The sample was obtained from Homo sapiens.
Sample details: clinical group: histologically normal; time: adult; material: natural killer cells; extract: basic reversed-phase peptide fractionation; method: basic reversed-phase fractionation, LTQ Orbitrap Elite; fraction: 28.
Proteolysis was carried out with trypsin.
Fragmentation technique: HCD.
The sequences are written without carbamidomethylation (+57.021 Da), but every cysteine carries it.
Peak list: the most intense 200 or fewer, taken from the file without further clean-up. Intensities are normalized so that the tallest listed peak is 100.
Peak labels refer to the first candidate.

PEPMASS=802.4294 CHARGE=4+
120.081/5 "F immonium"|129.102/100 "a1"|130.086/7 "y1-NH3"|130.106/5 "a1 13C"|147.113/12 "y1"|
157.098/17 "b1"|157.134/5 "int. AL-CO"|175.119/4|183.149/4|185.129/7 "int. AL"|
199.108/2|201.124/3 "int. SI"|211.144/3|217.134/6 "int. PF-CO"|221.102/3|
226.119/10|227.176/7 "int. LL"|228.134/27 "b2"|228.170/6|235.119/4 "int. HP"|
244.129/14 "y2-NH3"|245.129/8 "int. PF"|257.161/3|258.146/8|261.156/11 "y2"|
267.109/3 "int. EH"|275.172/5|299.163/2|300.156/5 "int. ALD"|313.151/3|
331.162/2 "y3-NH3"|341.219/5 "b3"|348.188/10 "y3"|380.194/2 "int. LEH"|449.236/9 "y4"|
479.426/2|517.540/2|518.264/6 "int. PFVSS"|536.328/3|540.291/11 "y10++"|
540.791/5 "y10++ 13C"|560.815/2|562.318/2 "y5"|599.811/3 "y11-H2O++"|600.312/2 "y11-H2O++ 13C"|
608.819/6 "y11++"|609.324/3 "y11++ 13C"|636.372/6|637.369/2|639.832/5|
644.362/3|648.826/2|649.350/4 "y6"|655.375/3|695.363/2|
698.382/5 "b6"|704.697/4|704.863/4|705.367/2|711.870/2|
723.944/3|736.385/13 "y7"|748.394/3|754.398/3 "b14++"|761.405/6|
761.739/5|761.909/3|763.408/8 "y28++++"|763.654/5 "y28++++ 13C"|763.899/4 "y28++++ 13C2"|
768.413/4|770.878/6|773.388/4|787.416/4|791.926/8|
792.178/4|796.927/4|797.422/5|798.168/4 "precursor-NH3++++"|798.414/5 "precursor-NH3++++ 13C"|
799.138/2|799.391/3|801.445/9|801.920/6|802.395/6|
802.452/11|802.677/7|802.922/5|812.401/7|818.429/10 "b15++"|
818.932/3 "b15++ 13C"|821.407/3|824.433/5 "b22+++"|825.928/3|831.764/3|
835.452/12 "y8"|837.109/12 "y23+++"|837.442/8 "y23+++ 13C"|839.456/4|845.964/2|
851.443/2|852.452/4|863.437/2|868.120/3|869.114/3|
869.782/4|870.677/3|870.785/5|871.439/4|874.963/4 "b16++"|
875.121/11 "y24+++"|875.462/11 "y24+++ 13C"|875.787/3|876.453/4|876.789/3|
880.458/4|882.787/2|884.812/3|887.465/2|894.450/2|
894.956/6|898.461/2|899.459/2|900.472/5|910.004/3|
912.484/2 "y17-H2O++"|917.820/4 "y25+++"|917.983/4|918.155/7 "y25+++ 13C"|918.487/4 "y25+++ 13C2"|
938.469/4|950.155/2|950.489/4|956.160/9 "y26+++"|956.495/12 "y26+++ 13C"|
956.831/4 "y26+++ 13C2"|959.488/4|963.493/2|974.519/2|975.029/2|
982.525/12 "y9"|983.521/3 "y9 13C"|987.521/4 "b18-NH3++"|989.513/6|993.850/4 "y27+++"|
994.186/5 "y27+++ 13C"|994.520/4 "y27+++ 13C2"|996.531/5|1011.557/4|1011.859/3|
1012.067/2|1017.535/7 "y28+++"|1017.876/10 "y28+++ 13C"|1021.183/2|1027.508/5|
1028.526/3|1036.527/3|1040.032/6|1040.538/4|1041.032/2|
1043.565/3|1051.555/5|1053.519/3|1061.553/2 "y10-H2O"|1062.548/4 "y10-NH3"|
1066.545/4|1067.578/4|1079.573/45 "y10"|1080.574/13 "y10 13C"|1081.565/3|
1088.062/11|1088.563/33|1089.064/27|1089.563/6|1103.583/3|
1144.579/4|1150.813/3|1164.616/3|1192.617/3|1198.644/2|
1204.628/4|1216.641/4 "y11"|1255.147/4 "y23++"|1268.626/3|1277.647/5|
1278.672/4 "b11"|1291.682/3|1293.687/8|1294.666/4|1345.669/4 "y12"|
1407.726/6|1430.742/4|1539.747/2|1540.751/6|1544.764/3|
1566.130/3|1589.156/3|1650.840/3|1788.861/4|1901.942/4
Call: (carb)-IALDKNPETRPSAAQLLEHPFVSSITSNK
How sure: confident, 99%
Formula: C140H228N40O46
Calculated mass: 3205.6731 Da
Mass error: +4.8 ppm
Share of listed intensity explained: 52%
Cleavages seen: 22 of 28
From protein: Serine/threonine-protein kinase 10 (STK10, O94804)
Residues: 273-301
Neutral mass: 3205.688 Da
Order not shown by the fragments: P7-P11, S12-A14